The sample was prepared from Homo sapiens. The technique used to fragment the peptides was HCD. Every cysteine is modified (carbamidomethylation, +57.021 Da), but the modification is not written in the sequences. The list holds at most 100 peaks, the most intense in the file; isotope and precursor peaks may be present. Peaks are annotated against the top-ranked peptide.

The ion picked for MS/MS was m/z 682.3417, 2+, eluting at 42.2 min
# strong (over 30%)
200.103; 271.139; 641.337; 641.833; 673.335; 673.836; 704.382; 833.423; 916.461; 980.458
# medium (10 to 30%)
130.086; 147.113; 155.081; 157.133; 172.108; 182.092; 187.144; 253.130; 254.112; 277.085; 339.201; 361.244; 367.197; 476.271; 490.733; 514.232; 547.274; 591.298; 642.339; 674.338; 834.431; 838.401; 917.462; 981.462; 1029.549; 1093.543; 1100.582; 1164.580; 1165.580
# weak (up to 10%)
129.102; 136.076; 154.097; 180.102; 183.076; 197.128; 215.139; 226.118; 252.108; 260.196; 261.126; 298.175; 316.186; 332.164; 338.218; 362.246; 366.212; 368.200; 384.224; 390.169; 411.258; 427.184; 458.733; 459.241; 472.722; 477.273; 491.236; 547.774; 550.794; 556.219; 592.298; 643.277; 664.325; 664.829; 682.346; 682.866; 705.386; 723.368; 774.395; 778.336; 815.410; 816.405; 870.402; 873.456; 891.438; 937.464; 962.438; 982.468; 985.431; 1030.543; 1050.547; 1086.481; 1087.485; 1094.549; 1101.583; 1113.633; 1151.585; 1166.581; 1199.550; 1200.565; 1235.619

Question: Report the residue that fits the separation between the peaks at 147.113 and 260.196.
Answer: The gap equals 113.083 and corresponds to leucine or isoleucine (L/I), which has a residue mass of 113.084.

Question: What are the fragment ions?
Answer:
147.11,y1 +K
260.20,y2 +L
361.24,y3 +T
476.27,y4 +D
591.30,y5 +D
704.38,y6 +L
833.42,y7 +E
980.46,y8 +M(+15.99)
490.73,y8++
1093.54,y9 +I
547.27,y9++
1164.58,y10 +A
1235.62,y11 +A
200.10,b2 +QA
271.14,b3 +A
384.22,b4 +I
129.10,y1-H2O
130.09,y1-NH3
459.24,y4-NH3
815.41,y7-H2O
916.46,y8-CH4SO
458.73,y8-CH4SO++
1029.55,y9-CH4SO
1100.58,y10-CH4SO
182.09,b2-H2O
183.08,b2-NH3
253.13,b3-H2O
254.11,b3-NH3
366.21,b4-H2O
367.20,b4-NH3
514.23,b5-NH3
643.28,b6-NH3
870.40,b8-H2O
985.43,b9-H2O
1086.48,b10-H2O
1199.55,b11-H2O
172.11,a2
673.34,prec-H2O++
682.35,prec++
187.14,int(TL-CO)
197.13,int(TL-H2O)
215.14,int(TL)
261.13,int(IM(+15.99))
277.09,int(M(+15.99)E)
332.16,int(AIM(+15.99))
390.17,int(IM(+15.99)E)
362.25,y3 13C
368.20,b4-NH3 13C
477.27,y4 13C
491.24,y8++ 13C
547.77,y9++ 13C
592.30,y5 13C
673.84,prec-H2O++ 13C
674.34,prec-H2O++ 13C2
705.39,y6 13C
834.43,y7 13C
917.46,y8-CH4SO 13C
981.46,y8 13C
982.47,y8 13C2
1087.49,b10-H2O 13C
1094.55,y9 13C
1101.58,y10-CH4SO 13C
1165.58,y10 13C
1166.58,y10 13C2

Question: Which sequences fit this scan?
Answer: QAAIM(+15.99)ELDDTLK 0.99

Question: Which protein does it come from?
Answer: Serine/threonine-protein phosphatase 2A catalytic subunit alpha isoform (PPP2CA, P67775), residues 272 to 283 (not unique: other genes encoding it, 1).

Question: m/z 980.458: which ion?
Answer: It is y8 at m/z 980.458: the last 8 residues (MELDDTLK), charge 1+.

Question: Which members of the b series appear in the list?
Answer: b2, b3 and b4.